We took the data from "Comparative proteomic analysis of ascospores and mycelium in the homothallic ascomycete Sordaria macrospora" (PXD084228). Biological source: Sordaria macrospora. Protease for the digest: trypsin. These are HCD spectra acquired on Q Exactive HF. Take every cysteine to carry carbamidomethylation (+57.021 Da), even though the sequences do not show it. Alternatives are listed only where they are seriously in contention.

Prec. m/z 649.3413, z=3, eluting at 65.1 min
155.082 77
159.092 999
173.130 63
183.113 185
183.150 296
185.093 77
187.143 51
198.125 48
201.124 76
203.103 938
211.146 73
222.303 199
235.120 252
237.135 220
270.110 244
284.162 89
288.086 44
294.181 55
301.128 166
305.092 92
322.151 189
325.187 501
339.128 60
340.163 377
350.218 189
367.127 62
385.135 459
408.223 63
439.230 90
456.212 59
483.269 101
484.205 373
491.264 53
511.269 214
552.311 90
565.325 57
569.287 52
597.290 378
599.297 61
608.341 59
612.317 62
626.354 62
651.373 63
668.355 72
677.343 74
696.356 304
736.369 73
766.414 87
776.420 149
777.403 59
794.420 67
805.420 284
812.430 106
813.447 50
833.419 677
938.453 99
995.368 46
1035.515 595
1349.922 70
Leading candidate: VTTPINWVPGDDVIVHPS - 99%
Molecular formula: C89H136N22O27 | Calculated mass: 1944.9945 Da | Precursor error: +3.9 ppm | Matched intensity: 72% | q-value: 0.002 | Source protein: Thioredoxin domain-containing protein (SMACR_07435, A0A8S8ZLW2) | Location: 179-196 | Taxon: Sordaria macrospora | Cleavage: one end was not made by the enzyme | Order taken from the database: V1-T2, T3-N6, G10-D11, P17-S18
Peak labels:
155.082: PG internal
159.092: immonium W
173.130: a2
183.113: b2-H2O
183.150: PI-CO internal
185.093: y2-H2O
201.124: b2
203.103: y2
211.146: PI internal
235.120: HP internal
237.135: VH internal
270.110: PGD internal
284.162: b3-H2O
301.128: NW internal
322.151: y3-H2O
325.187: PIN internal
340.163: y3
350.218: IVH internal
385.135: PGDD internal
439.230: y4
484.205: PGDDV internal
511.269: PINW internal
552.311: y5
597.290: PGDDVI internal
608.341: b6-H2O
626.354: b6
651.373: y6
766.414: y7
794.420: b7-H2O
812.430: b7
938.453: y9
1035.515: y10